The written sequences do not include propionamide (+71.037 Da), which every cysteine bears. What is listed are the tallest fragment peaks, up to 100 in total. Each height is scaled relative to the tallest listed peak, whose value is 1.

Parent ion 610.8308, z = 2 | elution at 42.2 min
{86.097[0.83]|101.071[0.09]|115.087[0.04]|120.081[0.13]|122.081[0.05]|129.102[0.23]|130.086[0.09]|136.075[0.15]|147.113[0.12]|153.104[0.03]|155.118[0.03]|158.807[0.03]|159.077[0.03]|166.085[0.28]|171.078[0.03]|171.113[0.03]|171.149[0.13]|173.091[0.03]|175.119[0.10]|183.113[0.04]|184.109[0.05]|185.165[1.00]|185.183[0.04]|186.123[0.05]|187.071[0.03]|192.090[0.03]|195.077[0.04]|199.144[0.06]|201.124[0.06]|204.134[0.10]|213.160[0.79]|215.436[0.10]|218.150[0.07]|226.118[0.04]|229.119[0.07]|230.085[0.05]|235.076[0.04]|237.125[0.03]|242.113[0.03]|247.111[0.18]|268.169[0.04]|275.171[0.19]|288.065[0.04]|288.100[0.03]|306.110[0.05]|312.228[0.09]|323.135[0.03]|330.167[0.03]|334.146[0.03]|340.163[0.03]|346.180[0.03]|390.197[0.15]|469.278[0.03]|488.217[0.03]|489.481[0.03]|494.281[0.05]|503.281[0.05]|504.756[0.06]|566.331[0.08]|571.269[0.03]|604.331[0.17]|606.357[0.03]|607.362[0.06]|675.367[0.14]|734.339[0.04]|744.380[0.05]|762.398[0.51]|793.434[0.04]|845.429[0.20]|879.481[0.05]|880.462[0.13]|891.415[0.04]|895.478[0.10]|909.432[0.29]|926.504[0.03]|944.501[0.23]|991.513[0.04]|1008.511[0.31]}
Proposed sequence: IVVM[Oxidation]SATLDAGK, probability 0.99
Theoretical neutral mass: 1219.6482 Da | Precursor mass error: -1.0 ppm | Intensity explained: 70% | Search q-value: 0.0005 | Protein match: RNA helicase (PANT1444_LOCUS8808, A0A7S0EJ64) | Residues: 53-64 | Precursor neutral mass: 1219.647 Da | Residues whose order the peaks leave open: I1-V2
Peak labels: 147.11 is y1, 204.13 is y2, 275.17 is y3, 390.20 is y4, 503.28 is y5, 604.33 is y6, 675.37 is y7, 762.40 is y8, 909.43 is y9, 1008.51 is y10, 504.76 is y10^2+, 213.16 is b2, 312.23 is b3, 129.10 is y1-H2O, 130.09 is y1-NH3, 186.12 is y2-H2O, 744.38 is y8-H2O, 891.42 is y9-H2O, 944.50 is y10-CH4SO, 185.17 is a2, 159.08 is internal-SA, 171.15 is internal-VV-CO, 173.09 is internal-AT, 187.07 is internal-DA, 199.14 is internal-VV, 201.12 is internal-LD-CO, 229.12 is internal-LD, 235.08 is internal-M[Oxidation]S, 247.11 is internal-VM[Oxidation], 288.10 is internal-M[Oxidation]SA-H2O, 306.11 is internal-M[Oxidation]SA, 330.17 is internal-TLD, 346.18 is internal-VVM[Oxidation], 86.10 is imm(L/I)

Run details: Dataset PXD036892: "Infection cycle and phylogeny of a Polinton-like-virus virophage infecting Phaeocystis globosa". Experimental condition: method: Q Exactive HF. Cleavage enzyme: trypsin. The method of fragmentation was HCD.